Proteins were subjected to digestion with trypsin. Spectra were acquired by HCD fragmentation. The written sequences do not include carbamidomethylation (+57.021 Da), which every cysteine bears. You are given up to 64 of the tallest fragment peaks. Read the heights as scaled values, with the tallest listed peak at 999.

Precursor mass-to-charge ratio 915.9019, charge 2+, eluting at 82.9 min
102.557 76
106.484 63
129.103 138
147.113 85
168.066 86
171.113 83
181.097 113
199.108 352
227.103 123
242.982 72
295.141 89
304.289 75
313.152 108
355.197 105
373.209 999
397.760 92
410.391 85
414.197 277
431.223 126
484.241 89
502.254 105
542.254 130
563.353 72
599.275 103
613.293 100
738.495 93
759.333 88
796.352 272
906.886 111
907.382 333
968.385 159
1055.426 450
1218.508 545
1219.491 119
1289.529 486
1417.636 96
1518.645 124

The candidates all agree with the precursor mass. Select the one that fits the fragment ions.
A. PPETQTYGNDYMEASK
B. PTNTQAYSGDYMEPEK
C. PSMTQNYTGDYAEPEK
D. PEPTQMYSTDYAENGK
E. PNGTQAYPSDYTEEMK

It's B: PTNTQAYSGDYMEPEK. Matched b and y fragment ions: 1 for A, 14 for B, 3 for C, 3 for D and 1 for E.

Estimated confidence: 99%
Marked peaks:
y1 +K: 147.113
y3 +PE: 373.209
y4 +E: 502.254
y6 +YM: 796.352
y8 +GD: 968.385
y9 +S: 1055.426
y10 +Y: 1218.508
y11 +A: 1289.529
y13 +TQ: 1518.645
b2 +PT: 199.108
b3 +N: 313.152
b4 +T: 414.197
b5 +Q: 542.254
b6 +A: 613.293
y1-H2O: 129.103
y3-H2O: 355.197
y4-H2O: 484.241
b2-H2O: 181.097
b3-H2O: 295.141
b7-NH3: 759.333
a2: 171.113
parent-H2O++: 906.886
parent-NH3++: 907.382
internal-EP: 227.103